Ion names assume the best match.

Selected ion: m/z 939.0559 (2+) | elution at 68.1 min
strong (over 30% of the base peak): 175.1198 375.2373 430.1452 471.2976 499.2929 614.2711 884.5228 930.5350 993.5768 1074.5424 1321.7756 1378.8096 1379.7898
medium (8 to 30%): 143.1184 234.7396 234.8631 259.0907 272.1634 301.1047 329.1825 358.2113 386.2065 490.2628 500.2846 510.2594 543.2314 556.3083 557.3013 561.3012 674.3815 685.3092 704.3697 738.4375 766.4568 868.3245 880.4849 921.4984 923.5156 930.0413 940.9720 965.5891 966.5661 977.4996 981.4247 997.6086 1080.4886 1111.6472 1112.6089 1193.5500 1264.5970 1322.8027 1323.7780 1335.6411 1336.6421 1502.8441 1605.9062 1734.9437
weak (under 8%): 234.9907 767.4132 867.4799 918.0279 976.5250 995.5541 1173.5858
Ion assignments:
m/z 175.1198: y1
m/z 272.1634: b2
m/z 329.1825: b3
m/z 358.2113: y3-NH3
m/z 375.2373: y3
m/z 386.2065: b4
m/z 471.2976: a5
m/z 490.2628: y4
m/z 499.2929: b5
m/z 556.3083: b6
m/z 561.3012: y5
m/z 674.3815: y6
m/z 766.4568: b8
m/z 867.4799: y8-NH3
m/z 880.4849: b9
m/z 884.5228: y8
m/z 930.0413: precursor-H2O++
m/z 930.5350: precursor-NH3++
m/z 993.5768: b10
m/z 997.6086: y9
m/z 1111.6472: y10
m/z 1321.7756: y12
m/z 1378.8096: y13
m/z 1502.8441: b15
m/z 1605.9062: y16
m/z 1734.9437: y17
Sequences that fit: {"K[Methyl]EGGLGPLNIPLLADVTR": "highly likely"}
Mods: methylation on K1; Matched intensity: 56%; Cleavages seen: 14 of 17; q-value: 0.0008

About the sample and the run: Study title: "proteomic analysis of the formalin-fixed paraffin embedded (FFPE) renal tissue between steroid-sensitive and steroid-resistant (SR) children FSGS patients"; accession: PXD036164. Species: Homo sapiens. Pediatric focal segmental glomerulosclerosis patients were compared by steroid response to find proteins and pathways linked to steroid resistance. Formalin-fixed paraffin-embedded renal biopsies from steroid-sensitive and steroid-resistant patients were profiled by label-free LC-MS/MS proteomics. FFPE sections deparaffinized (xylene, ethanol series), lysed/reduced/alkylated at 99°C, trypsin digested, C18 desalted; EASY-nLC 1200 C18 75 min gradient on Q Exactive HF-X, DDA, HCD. The protease used was trypsin. Spectra were acquired by HCD fragmentation.